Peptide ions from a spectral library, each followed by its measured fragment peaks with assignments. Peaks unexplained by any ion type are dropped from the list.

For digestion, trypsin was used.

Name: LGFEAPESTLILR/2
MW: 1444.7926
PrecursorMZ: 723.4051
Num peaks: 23
102.055 31 immonium E
120.081 999 immonium F
143.118 24 a2+
158.092 33 y1-NH3+
171.113 90 b2+
175.119 96 y1+
177.102 82 internal-GF-CO
199.108 39 internal-PE-CO
201.088 30 internal-EA
205.096 112 internal-GF
227.102 31 internal-PE
249.121 36 internal-FE-CO
277.118 122 internal-FE
288.204 21 y2+
318.181 63 b3+
334.140 103 internal-GFE
348.156 87 internal-FEA
405.175 59 internal-GFEA
702.443 79 y6+
831.490 25 y7+
928.546 683 y8+
999.585 217 y9+
1128.616 91 y10+
How sure: 0.99

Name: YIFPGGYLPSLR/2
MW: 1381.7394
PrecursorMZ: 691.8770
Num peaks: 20
120.081 706 immonium F
136.076 999 immonium Y
155.081 122 internal-PG
175.118 158 y1+
201.123 192 internal-SL
212.102 93 internal-PGG
217.133 44 internal-FP-CO
245.128 36 internal-FP
249.159 878 a2+
277.154 584 b2+
374.206 26 internal-YLP
375.165 57 internal-PGGY
455.264 48 y4-NH3+
472.288 352 y4+
585.372 118 y5+
748.429 45 y6+
805.450 141 y7+
862.475 483 y8+
959.530 944 y9+
1106.582 200 y10+
How sure: 0.99

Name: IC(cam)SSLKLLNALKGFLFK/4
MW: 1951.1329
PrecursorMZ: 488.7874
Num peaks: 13
86.095 419 immonium L/I
274.117 352 b2+
294.179 526 y2+
560.356 350 y15+++
611.353 999 y5+
613.696 419 y16+++
739.453 491 y6+
802.459 439 b7+
923.563 279 y8+
1037.599 211 y9+
1100.608 158 b10+
1150.693 349 y10+
1592.003 279 y14+
How sure: 0.99